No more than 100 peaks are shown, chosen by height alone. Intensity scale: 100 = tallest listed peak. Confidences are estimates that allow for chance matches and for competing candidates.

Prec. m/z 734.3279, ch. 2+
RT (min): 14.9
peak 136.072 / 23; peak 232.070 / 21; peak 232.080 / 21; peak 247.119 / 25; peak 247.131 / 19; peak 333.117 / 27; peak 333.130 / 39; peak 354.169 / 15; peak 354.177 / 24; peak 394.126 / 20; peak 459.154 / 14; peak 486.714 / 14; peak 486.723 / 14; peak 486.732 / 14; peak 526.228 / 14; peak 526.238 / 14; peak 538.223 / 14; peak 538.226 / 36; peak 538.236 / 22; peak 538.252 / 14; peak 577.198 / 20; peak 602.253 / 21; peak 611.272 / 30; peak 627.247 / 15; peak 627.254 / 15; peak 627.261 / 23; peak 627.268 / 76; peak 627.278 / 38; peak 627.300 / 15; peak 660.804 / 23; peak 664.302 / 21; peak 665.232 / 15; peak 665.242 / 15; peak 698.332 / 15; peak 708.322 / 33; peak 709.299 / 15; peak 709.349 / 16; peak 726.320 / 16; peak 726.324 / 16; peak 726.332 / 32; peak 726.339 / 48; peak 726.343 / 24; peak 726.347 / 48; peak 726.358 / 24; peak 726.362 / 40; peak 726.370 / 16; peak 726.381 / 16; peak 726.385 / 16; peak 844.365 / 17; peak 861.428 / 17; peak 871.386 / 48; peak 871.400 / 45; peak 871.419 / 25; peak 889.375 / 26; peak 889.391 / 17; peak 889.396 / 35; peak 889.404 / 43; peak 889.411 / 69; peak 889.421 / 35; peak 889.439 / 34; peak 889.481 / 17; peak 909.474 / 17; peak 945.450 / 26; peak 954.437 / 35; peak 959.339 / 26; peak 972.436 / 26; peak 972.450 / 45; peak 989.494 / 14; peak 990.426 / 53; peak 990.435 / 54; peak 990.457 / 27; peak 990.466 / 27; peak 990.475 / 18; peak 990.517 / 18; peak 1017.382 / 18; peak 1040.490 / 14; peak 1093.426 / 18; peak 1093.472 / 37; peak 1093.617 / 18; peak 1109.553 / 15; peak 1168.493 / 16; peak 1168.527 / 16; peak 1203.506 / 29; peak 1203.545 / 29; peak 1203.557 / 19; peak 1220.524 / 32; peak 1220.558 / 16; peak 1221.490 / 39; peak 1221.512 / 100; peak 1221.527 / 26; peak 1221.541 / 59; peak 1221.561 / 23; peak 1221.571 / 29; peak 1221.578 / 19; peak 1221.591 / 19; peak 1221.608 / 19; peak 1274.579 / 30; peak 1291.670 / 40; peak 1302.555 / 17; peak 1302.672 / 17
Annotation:
247.131	y_2 +VE
627.278	b_6
726.343	b_7 +V
889.404	b_8 +Y
990.457	b_9 +T
1093.472	b_10 +C
1221.512	b_11 +Q
708.322	b_7-H2O
709.299	b_7-NH3
871.400	b_8-H2O
972.436	b_9-H2O
1203.506	b_11-H2O
1302.555	b_12-H2O
Candidates, best first:
1) TPQQGDVYTCQVE, probability 98%
Modifications: none
Mass error: +4.4 ppm
Bonds covered: 6 of 12
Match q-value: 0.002

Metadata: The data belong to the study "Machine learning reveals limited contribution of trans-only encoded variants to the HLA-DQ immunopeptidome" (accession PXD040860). The sample comes from Homo sapiens. Digestion protocol: none (no protease). The instrument was TripleTOF 5600.